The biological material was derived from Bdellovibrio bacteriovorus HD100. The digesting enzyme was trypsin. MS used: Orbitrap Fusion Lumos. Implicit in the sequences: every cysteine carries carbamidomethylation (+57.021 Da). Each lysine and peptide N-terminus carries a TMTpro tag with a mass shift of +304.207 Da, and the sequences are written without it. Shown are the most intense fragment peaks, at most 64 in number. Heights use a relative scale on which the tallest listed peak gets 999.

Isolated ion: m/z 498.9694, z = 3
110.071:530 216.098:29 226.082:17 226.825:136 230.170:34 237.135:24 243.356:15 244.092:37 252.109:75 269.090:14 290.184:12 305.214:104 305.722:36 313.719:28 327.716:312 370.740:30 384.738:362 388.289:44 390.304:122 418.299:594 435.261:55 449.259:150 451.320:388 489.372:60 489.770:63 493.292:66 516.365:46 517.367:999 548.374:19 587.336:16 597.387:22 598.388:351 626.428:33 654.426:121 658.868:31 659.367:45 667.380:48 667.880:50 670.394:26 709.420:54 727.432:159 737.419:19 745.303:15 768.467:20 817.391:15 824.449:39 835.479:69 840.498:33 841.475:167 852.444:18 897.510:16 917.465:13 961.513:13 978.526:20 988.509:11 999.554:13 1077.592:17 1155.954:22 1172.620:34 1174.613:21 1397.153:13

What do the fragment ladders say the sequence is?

Precursor m/z = 498.9694, charge = 3+, neutral mass = 1493.886 Da.

y-ion series, C-terminus onward, starting at 19.018 (water plus a proton):
y1 451.320: +432.302 = K(+304.21)
y2 598.388: +147.068 = F
y3 727.432: +129.044 = E
y4 841.475: +114.043 = N
y5 978.526: +137.051 = H
y6 1077.592: +99.066 = V
From the last y ion up to MH+: 417.30 = L/I with the terminal +304.21

From a start of one proton (1.007), the b ions read from the N-terminal end:
b1 418.299: +417.292 = L/I with the terminal +304.21
b2 517.367: +99.068 = V
b3 654.426: +137.059 = H
b4 768.467: +114.041 = N
b5 897.510: +129.043 = E
Delta (MH+ - H2O - last b): 579.37 = possibly F + K(+304.21) (order not shown)

Peptide match IVHNEFK; calc. mass 1493.885 Da. Note that the steps do not separate L from I.

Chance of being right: 0.99
Marked peaks: 517.367 is b(2), 418.299 is b(1), 110.071 is imm(H), 451.320 is y(1), 384.738 is b(4)(2+), 598.388 is y(2), 327.716 is b(3)(2+), 841.475 is y(4), 727.432 is y(3), 449.259 is b(5)(2+), 390.304 is a(1), 654.426 is b(3), 305.214 is whole tag, 252.109 is internal HN, 493.292 is precursor-NH3(3+), 489.770 is y(5)(2+), 489.372 is a(2), 709.420 is y(3)-H2O, 824.449 is y(4)-NH3, 244.092 is internal NE, 626.428 is a(3), 216.098 is internal NE-CO, 237.135 is internal VH, 978.526 is y(5), 768.467 is b(4), 226.082 is internal NE-H2O, 1077.592 is y(6), 897.510 is b(5), 961.513 is y(5)-NH3